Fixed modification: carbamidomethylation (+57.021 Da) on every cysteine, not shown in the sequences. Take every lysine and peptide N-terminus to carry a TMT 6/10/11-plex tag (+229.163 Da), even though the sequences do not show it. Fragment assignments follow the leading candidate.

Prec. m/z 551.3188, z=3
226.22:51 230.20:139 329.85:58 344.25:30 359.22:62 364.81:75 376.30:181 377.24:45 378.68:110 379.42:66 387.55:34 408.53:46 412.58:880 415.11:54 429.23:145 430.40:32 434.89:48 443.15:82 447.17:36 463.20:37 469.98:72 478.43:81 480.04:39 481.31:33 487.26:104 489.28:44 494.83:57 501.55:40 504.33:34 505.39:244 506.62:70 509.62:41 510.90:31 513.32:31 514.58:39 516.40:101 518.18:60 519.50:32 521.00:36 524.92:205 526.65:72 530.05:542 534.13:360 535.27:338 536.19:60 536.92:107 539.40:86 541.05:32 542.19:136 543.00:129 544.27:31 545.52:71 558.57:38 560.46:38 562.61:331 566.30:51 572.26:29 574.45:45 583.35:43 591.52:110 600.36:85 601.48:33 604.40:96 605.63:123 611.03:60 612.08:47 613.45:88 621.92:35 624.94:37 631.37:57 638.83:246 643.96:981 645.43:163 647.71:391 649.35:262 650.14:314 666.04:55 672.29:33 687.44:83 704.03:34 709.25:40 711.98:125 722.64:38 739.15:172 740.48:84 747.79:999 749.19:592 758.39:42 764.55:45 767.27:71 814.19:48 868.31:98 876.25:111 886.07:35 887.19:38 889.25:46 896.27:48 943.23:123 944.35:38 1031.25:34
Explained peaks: y1 +K = 376.30, y2 +E = 505.39, y3 +V = 604.40, y8++ = 647.71, b2 +EQ = 487.26, b3 +L = 600.36, b4++ +R = 378.68, b5++ +E = 443.15, b6++ +Y = 524.92, y1 M+1 = 377.24, b3 M+1 = 601.48
Call: EQLREYVEK - 99%
Modified residues: only the fixed ones
Molecular formula: C68[13C]8H124N16[15N]2O22
Calculated mass: 1650.9347 Da
Share of listed intensity explained: 13%
Backbone bonds with an ion: 8 of 8
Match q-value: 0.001
From protein: Symplekin (SYMPK, Q92797)
Location: 743-751
Species: Homo sapiens
Precursor neutral mass: 1650.935 Da
Order not fixed by the main ion series: none

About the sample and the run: Sample from Homo sapiens. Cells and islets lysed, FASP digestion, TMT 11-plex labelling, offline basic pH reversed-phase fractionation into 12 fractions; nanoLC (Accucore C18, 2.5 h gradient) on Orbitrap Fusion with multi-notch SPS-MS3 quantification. The sample: run type: fraction series; material: hiPSC-derived pancreatic endocrine cells and adult pancreatic islets (mixed in TMT pool); extract: basic pH reversed-phase peptide fraction. Digestion was done with trypsin. Recorded with CID fragmentation (instrument: Orbitrap Fusion). Fragment m/z values are accurate only to about 0.5.